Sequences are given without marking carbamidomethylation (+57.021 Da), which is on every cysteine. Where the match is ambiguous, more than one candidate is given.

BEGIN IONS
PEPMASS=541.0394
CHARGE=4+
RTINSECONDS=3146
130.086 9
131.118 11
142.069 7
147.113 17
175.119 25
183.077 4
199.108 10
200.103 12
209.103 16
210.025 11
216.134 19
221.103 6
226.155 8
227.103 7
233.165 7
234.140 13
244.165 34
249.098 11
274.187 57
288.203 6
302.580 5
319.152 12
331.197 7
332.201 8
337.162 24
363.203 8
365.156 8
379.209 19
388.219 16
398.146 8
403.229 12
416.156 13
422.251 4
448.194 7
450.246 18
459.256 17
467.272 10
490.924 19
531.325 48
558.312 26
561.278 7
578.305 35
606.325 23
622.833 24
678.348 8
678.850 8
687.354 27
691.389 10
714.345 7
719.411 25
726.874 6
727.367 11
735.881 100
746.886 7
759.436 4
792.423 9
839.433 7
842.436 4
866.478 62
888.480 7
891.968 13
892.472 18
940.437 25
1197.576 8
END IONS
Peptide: LQHAQLPEEARELDKEVR
How sure: 0.99
Other candidates: -
Chemical formula: C92H153N29O31
Calculated mass: 2160.1287 Da
Mass error: -0.1 ppm
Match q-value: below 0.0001
Measured neutral mass: 2160.128 Da
Identified fragments:
y12²⁺	735.881
y2	274.187
y4	531.325
b5	578.305
y11²⁺	687.354
y9²⁺	558.312
y1	175.119
int(QHA)	337.162
y10²⁺	622.833
y12³⁺	490.924
b3	379.209
b4	450.246
y15²⁺ M+1	892.472
int(HA)	209.103
y15²⁺	891.968
y3	403.229
int(AQ)	200.103
y12-NH3²⁺	727.367
int(PE-CO)	199.108
b6	691.389
y13²⁺	792.423
y11-H2O²⁺ M+1	678.850
y11-H2O²⁺	678.348
int(PE)	227.103
y7	888.480
b5-NH3	561.278
y12-H2O²⁺	726.874
y6	759.436
a4	422.251

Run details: Taxonomy: Cajanus cajan. Conditions of this sample: material: leaf. The digest was prepared with trypsin. Mass spectrometer used: Q Exactive HF.